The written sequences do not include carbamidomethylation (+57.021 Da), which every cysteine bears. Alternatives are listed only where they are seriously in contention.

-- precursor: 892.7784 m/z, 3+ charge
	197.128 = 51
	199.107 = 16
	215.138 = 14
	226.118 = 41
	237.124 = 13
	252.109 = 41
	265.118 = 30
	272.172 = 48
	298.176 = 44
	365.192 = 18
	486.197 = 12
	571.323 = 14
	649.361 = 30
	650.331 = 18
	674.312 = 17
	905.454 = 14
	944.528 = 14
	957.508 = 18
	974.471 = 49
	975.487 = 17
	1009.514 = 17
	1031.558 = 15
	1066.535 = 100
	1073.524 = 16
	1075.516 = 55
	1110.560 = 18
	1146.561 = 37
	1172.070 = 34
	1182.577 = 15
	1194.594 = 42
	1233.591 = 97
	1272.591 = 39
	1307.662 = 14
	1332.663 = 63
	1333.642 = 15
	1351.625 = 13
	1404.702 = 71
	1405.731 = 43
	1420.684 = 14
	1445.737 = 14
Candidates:
- SSKDQQPQMELPLQGCSITYIPR (0.90)
Mods: only the fixed ones | Precursor error: +3.2 ppm | Matched intensity: 27% | Backbone bonds with an ion: 7 of 22 | Precursor neutral mass: 2675.313 Da
Peak identities:
b5-NH3(2+)	265.118
y2	272.172
y5	649.361
b6	674.312
y8	1009.514
y9	1066.535
y10	1194.594
b11	1272.591
b12-H2O	1351.625

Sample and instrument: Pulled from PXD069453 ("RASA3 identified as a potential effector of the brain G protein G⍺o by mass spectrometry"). Sample species: Mus musculus. Sample details: material: whole brain lysate immunoprecipitate; treatment: anti-Gαo IP, GTPγS; dose: 100 µM nucleotide; extract: gel plug in-gel tryptic digest. Digest: trypsin. The instrument in this experiment was Q Exactive Plus.